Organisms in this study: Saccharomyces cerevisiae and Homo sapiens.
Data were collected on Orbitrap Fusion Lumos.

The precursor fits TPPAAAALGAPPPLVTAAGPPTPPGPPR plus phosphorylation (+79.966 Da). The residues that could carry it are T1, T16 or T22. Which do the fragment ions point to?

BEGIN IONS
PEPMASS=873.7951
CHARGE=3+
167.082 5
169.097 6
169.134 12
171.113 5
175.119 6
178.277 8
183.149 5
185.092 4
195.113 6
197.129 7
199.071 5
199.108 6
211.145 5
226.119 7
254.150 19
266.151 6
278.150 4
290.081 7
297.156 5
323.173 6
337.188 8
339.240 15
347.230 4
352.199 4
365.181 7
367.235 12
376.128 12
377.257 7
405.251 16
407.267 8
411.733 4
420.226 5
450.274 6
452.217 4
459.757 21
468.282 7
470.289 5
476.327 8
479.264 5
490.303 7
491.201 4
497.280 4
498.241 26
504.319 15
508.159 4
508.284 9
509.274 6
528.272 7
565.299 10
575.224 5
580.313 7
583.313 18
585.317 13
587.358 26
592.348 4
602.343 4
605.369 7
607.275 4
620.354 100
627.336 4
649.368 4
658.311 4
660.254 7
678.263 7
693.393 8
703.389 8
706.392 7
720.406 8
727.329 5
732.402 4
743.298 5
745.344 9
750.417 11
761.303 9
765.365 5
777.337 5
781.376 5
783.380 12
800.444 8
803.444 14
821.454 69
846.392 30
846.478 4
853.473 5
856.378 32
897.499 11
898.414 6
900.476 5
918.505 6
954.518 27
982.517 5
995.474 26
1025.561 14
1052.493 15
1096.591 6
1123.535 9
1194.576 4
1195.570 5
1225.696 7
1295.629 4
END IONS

The modified site is T22, giving TPPAAAALGAPPPLVTAAGPPT(+79.97)PPGPPR. Agreement with y9²⁺ at 498.241, y9 at 995.474 and y10 at 1052.493 is found for T22 but not for T16. Placement on T22 fits y9²⁺ at 498.241, b10 at 821.454 and y9 at 995.474; placement on T1 does not.

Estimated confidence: 0.99
Fragment annotation: 169.097 -> PA internal | 171.113 -> a2 | 175.119 -> y1 | 183.149 -> PL-CO internal | 195.113 -> PP internal | 199.108 -> b2 | 211.145 -> PL internal | 226.119 -> GAP internal | 266.151 -> PPA internal | 278.150 -> b3-H2O | 297.156 -> AAGP internal | 323.173 -> GAPP internal | 337.188 -> PPAA internal | 352.199 -> y3-NH3 | 376.128 -> PPT(+79.97) internal | 405.251 -> PPPL internal | 407.267 -> PPLV internal | 420.226 -> b5-H2O | 479.264 -> PPAAAA internal | 498.241 -> y9²⁺ | 504.319 -> PPPLV internal | 509.274 -> b6 | 580.313 -> b7 | 605.369 -> PPPLVT internal | 620.354 -> y6 | 693.393 -> b8 | 703.389 -> y7-H3PO4 | 732.402 -> b9-H2O | 750.417 -> b9 | 800.444 -> y8-H3PO4 | 803.444 -> b10-H2O | 821.454 -> b10 | 897.499 -> y9-H3PO4 | 898.414 -> y8 | 918.505 -> b11 | 954.518 -> y10-H3PO4 | 995.474 -> y9 | 1025.561 -> y11-H3PO4 | 1052.493 -> y10 | 1096.591 -> y12-H3PO4 | 1123.535 -> y11 | 1194.576 -> y12 | 1195.570 -> y12 isotope | 1225.696 -> b14 | 1295.629 -> y13